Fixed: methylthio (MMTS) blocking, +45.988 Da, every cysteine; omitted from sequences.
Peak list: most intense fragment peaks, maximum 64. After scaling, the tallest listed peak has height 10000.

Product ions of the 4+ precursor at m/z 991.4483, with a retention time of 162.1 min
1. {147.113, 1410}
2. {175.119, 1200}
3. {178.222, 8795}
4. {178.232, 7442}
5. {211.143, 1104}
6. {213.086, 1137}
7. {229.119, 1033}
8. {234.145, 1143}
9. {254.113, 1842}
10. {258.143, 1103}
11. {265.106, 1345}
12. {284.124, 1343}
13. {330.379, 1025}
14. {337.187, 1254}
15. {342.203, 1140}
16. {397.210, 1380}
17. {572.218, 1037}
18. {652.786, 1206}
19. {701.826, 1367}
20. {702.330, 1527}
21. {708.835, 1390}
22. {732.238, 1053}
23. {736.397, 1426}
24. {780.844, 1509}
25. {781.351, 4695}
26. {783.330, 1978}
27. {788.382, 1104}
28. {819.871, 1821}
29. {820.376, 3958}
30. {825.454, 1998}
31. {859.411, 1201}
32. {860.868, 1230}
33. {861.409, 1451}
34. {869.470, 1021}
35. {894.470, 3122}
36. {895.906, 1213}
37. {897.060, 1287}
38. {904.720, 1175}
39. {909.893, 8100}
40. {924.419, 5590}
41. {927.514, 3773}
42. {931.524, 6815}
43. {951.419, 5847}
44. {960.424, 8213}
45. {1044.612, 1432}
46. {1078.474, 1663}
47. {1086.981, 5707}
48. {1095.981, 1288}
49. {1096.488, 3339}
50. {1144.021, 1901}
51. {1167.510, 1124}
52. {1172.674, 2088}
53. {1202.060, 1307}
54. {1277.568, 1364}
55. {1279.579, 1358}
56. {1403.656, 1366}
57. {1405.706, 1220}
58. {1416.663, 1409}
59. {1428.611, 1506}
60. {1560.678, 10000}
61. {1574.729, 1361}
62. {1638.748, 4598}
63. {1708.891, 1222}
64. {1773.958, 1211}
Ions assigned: 147.113 [y1], 736.397 [y6], 894.470 [y8], 1277.568 [y11], 1560.678 [y14], 780.844 [y14^2], 1416.663 [b14], 708.835 [b14^2], 783.330 [b15^2], 909.893 [b18^2], 960.424 [b19^2], 1095.981 [b22^2], 1202.060 [b24^2], 258.143 [y2-NH3], 951.419 [b19-H2O^2], 1086.981 [b22-H2O^2], 1144.021 [b23-NH3^2], 284.124 [int(PGE)]
Ranked matches:
1) SRDSPTGSSGSFHLCPGVTPSSIVPGESCFSASFVQQK, 0.90
Modifications: only the fixed ones
Precursor mass error: -2.6 ppm
Explained intensity: 37%
Backbone bonds with an ion: 10 of 37
Protein's organism: Mus musculus
Neutral mass: 3961.764 Da

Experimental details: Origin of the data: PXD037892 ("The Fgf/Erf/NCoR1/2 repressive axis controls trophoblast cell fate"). Taxonomy: Mus musculus. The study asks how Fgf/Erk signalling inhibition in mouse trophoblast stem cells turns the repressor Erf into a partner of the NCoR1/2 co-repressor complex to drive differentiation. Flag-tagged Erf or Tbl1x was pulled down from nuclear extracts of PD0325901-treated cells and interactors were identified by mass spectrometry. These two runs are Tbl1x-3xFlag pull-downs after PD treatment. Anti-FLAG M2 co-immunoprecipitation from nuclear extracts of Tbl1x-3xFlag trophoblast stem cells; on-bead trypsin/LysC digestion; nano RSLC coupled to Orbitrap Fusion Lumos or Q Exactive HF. Sample details: strain: TSGFP trophoblast stem cell line; material: trophoblast stem cells; genotype: Tbl1x-3xFlag overexpression; treatment: PD0325901; dose: 3 µM; extract: anti-FLAG co-immunoprecipitation of nuclear extract, on-bead digest; method: Orbitrap Fusion Lumos. The proteins underwent trypsin digestion. Fragmented by HCD.